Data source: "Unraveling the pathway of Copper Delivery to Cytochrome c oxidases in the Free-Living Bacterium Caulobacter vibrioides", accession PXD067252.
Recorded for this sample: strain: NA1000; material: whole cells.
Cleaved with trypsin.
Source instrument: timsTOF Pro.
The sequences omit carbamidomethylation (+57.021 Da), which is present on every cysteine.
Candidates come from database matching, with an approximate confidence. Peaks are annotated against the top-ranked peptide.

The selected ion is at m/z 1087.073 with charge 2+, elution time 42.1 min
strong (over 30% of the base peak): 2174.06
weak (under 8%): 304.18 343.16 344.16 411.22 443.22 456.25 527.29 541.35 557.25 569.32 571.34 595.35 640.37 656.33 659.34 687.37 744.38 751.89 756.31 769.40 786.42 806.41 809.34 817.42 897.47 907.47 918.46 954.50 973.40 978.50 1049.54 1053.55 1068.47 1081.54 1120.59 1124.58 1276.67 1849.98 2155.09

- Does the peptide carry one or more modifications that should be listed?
  No, none.

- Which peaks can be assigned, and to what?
  y8 (907.47), b6 (569.32), y13 (1276.67), b7 (640.37), b8 (769.40), y10 (1049.54), y11 (1120.59), y9 (978.50), b5 (456.25), b11 (1053.55), b9 (897.47), y7 (806.41), b4 (343.16), y6 (659.34), b10 (954.50), b12 (1124.58)

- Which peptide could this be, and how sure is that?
  AAAELIAEQGVAAATFENIGAR
How sure: 99%

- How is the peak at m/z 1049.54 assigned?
  For m/z 1049.54, the assignment is y10: the last 10 residues (AATFENIGAR), charge 1+.

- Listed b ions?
  b4, b5, b6, b7, b8, b9, b10, b11 and b12.

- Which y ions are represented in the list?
  y6, y7, y8, y9, y10, y11 and y13.